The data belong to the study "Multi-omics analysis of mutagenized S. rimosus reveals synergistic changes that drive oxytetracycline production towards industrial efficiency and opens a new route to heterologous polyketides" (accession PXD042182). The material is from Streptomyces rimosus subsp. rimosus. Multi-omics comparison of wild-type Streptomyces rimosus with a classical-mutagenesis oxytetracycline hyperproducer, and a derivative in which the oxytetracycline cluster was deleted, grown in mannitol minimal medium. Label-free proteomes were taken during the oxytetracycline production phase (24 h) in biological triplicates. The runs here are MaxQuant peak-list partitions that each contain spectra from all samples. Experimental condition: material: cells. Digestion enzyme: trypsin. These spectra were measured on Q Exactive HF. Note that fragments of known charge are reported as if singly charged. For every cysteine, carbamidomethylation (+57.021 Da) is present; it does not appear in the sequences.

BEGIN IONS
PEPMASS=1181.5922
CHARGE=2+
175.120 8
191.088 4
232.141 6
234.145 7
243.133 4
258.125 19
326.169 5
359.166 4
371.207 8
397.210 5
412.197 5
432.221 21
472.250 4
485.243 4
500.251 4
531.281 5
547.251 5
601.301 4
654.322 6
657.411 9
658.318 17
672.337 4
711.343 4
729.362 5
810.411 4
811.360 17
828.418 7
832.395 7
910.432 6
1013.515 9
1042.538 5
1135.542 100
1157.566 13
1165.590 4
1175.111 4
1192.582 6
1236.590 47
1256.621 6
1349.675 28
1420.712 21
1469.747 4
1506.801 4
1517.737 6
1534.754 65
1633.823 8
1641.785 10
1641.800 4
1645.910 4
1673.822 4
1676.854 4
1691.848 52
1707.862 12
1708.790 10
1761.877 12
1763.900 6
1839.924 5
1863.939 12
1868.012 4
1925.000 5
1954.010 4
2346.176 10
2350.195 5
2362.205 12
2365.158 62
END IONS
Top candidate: AWLETAGVNALTPQVTYDAEGR, probability 99%
Modifications: none; Molecular formula: C104H160N28O35; Share of listed intensity explained: 55%; Bond coverage: 17 of 21; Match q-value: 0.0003; Protein match: Aminopeptidase N (pepN6, A0ABY3Z650); Protein's organism: Streptomyces rimosus
Interpreted peaks:
1135.542	y(10)
1534.754	y(14)
1236.590	y(11)
1349.675	y(12)
432.221	y(4)
1420.712	y(13)
258.125	b(2)
811.360	y(7)
1761.877	y(17)
1013.515	b(10)
371.207	b(3)
1633.823	y(15)
175.120	y(1)
232.141	y(2)
1517.737	y(14)-NH3
910.432	y(8)
654.322	b(6)-H2O
729.362	b(7)
547.251	y(5)
500.251	b(4)
810.411	b(8)-H2O
672.337	b(6)
601.301	b(5)
711.343	b(7)-H2O
243.133	int(LE)
1673.822	y(16)-NH3